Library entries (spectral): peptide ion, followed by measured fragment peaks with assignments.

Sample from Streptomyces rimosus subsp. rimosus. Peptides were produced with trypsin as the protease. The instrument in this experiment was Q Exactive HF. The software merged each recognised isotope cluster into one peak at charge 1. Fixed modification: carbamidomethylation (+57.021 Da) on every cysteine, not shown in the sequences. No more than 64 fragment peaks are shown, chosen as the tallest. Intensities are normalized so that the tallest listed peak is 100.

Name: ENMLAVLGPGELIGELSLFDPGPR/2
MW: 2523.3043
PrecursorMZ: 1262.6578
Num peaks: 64
244.09 6 b2
246.09 1 int. NM
281.13 1
284.12 2 int. PGE
284.20 1 int. LAV
316.17 2 int. MLA
341.15 2 int. GPGE
357.12 4 b3-H2O
357.18 1
359.18 3 int. NML
375.13 8 b3
397.21 1 int. PGEL
409.22 3 y4-NH3
413.19 3
426.25 100 y4
430.21 3 int. NMLA
442.21 2
443.20 3
454.23 2
470.21 5 b4-H2O
471.19 2 b4-NH3
483.26 2
488.22 4 b4
512.25 2
514.24 2
529.28 2
531.26 2 a5
541.24 4 b5-H2O
542.23 6 b5-NH3
545.24 3
559.26 9 b5
567.32 2 int. PGELIG
582.33 2
613.30 4
627.32 2
630.33 1 a6
640.31 1 b6-H2O
641.30 6 b6-NH3
658.32 8 b6
688.34 2 y6
715.35 2
726.39 2
754.38 2 b7-NH3
771.41 2 b7
801.43 1 y7
811.41 2 b8-NH3
828.43 2 b8
888.46 4 y8
1001.54 4 y9
1130.59 1 y10
1187.61 15 y11
1300.69 7 y12
1328.69 1
1413.78 6 y13
1599.84 3 y15
1695.89 2
1696.89 33 y16
1735.90 2 y17-H2O
1753.92 52 y17
1867.00 26 y18
1966.08 3 y19
1968.04 1
2037.13 2
2038.10 3
Certainty: 99%

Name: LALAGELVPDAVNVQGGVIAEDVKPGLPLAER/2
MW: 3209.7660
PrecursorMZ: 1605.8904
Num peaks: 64
298.21 2 b3
300.16 2 int. GEL
369.25 1 b4
371.19 4 int. LAGE
442.23 3
470.26 2
484.28 2
510.29 2
527.32 2 a6
537.30 2 b6-H2O
541.30 2
555.31 13 b6
583.35 4
585.34 12 y5
596.30 3 int. PDAVNV
609.36 3
623.38 2
626.39 2
640.40 4 a7
650.39 2 b7-H2O
654.38 12
668.40 11 b7
696.44 2
722.45 2
724.36 2
739.47 2 a8
749.46 2 b8-H2O
755.44 2 y7
767.47 10 b8
852.49 39 y8
937.48 2
980.59 8 y9
1050.57 4
1079.66 27 y10
1194.69 6 y11
1323.73 3 y12
1362.77 2 b14
1365.67 4
1394.77 9 y13
1464.73 2
1507.85 6 y14
1592.83 2
1663.94 4 y16
1720.96 12 y17
1831.99 4 y18-NH3
1849.02 10 y18
1860.00 2
1948.09 6 y19
2062.14 7 y20
2063.10 2
2161.20 5 y21
2232.23 18 y22
2347.26 2 y23
2427.28 9 y24-NH3
2444.30 100 y24
2447.28 2
2543.37 7
2543.40 3 y25
2625.41 2
2656.45 2 y26
2656.49 3
2842.54 2 y28
3192.73 7
3210.76 73 precursor
Certainty: 99%

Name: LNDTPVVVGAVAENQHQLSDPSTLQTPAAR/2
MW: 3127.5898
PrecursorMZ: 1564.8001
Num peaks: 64
296.20 3 int. PVV
343.16 2 b3
395.27 1 int. PVVV
397.22 1 y4-NH3
398.24 1
414.25 10 y4
444.21 3 b4
515.30 4 y5
640.34 2 b6
643.36 2 y6
721.39 1 b7-H2O
725.37 1
739.40 5 b7
756.44 2 y7
838.47 3 b8
867.46 2
936.48 2
966.53 2 b10
1024.55 1 y10-NH3
1041.57 96 y10
1128.57 2
1137.62 2
1146.08 2 y22++
1156.60 5 y11
1243.63 10 y12
1250.59 2
1349.64 5
1356.71 6 y13
1394.72 2
1467.75 1 y14-NH3
1484.78 4 y14
1485.76 2
1500.81 4
1546.78 5
1555.81 3 precursor-H2O++
1621.84 6 y15
1622.82 3
1644.83 6 b16
1746.89 2
1749.89 2 y16
1772.90 8 b17
1863.93 6 y17
1885.96 5 b18
1992.97 5 y18
2064.02 11 y19
2065.99 2
2071.03 3 b20-NH3
2071.99 2
2088.05 31 b20
2090.03 5
2163.07 5 y20
2291.14 19 y22
2293.16 3
2390.22 16 y23
2489.29 4 y24
2685.40 13 y26
2713.44 10
2785.45 10
2878.44 5
3083.56 4
3093.51 6
3110.58 15
3112.55 5
3127.59 100
Certainty: 99%

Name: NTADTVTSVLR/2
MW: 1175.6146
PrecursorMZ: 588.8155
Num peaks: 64
84.05 2
84.08 5
86.10 13 immonium L/I
87.06 2 a1
88.04 1 immonium D
101.07 2
102.06 2
104.05 1
110.07 8
112.09 2 immonium R-NH3
115.09 3
120.08 4
129.07 2
129.10 6
130.09 2
136.08 10
143.08 3
143.12 3
155.08 1
158.09 3 y1-NH3
159.09 3
169.13 3
171.08 3
171.11 2
173.13 1
175.12 19 y1
188.10 5 a2
191.09 1
197.13 2
198.09 2 b2-H2O
199.07 1 b2-NH3
201.12 1
202.08 3
207.11 1
216.10 6 b2
217.08 1
217.14 1
226.12 2
228.13 1
243.13 1
245.08 1
261.16 2
270.11 2 b3-NH3
276.17 24
288.20 2 y2
303.15 9
320.17 3
402.25 8
499.26 1
570.31 2
571.30 5
572.29 2
575.35 5 y5
632.32 1
674.42 3 y6
692.35 1
756.40 1
775.47 5 y7
855.41 3
857.43 16
890.50 8 y8
943.49 2
961.53 9 y9
1176.60 100
Certainty: 99%